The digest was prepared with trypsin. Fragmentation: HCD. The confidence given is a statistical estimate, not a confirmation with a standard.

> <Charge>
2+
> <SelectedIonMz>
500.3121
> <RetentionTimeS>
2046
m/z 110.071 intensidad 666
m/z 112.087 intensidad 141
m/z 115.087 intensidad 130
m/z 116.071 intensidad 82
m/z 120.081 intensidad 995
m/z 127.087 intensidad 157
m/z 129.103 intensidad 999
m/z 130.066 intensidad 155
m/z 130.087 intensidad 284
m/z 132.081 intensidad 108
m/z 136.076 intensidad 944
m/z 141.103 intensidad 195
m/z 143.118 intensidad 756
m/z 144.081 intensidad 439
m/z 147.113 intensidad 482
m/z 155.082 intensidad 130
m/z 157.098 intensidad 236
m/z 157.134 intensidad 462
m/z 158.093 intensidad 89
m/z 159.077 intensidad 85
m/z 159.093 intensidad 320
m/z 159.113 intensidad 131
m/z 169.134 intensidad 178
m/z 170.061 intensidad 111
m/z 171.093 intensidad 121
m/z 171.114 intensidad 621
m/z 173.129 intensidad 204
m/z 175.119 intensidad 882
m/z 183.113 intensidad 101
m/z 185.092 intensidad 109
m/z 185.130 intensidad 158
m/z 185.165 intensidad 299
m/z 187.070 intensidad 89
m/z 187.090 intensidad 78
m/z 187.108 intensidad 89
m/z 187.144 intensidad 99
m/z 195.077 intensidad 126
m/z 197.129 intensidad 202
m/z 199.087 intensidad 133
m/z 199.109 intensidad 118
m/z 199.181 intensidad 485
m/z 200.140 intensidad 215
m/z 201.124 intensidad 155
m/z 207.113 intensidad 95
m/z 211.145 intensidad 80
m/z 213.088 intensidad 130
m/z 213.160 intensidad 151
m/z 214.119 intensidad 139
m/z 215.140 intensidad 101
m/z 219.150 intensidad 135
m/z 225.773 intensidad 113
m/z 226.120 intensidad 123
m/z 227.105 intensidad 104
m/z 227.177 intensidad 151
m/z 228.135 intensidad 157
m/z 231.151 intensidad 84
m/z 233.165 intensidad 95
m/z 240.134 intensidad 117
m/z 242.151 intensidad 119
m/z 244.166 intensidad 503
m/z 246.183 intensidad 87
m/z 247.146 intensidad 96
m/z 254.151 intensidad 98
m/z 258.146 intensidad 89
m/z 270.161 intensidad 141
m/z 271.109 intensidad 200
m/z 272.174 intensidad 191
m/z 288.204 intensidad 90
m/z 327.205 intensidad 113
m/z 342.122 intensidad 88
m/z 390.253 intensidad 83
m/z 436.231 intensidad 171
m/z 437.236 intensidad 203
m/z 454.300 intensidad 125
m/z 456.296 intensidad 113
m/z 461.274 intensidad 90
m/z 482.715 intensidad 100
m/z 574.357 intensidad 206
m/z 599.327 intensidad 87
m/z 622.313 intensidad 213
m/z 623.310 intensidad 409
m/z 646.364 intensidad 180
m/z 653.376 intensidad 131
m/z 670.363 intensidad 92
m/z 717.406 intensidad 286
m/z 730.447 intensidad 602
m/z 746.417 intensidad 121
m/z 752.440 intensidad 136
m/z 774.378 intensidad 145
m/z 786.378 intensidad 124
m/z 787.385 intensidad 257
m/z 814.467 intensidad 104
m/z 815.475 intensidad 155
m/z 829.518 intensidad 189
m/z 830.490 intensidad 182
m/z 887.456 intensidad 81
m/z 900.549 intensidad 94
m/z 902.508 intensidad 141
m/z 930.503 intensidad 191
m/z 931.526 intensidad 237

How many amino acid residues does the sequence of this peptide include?
11 residues.

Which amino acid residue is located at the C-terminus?
Residue: lysine (K).

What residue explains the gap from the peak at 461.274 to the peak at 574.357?
Measured gap 113.083 versus residue mass 113.084: a match to leucine or isoleucine (L/I).

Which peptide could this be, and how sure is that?
VAVGVLSGAVK (secure)

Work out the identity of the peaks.
147.113 y1; 246.183 y2; 461.274 y5; 574.357 y6; 730.447 y8; 829.518 y9; 900.549 y10; 171.114 b2; 327.205 b4; 129.103 y1-H2O; 130.087 y1-NH3; 143.118 a2

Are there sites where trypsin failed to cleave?
It has none.

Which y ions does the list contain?
y1, y2, y5, y6, y8, y9 and y10.

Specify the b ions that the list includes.
b2 and b4.